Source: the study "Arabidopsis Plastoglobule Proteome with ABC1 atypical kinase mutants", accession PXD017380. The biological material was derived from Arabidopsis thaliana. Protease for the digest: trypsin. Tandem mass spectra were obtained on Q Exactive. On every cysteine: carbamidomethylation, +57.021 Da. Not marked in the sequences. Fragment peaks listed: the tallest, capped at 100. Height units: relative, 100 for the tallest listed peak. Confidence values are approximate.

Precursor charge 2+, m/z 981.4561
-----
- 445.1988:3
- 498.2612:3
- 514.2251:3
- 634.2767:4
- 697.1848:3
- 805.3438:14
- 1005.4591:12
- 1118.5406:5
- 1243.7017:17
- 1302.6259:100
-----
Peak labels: [(634.2767, "y6"), (805.3438, "y8"), (1005.4591, "y10"), (1118.5406, "y11"), (1302.6259, "y13")]
First choice: VSEESQPSLSIGNGGSEER, 90%
PTMs: none
Formula: C78H128N24O35
Share of listed intensity explained: 82%
Neutral mass: 1960.898 Da
Order taken from the database: V1-Q6, P7-S8, S10-I11, G12-N13, G14-R19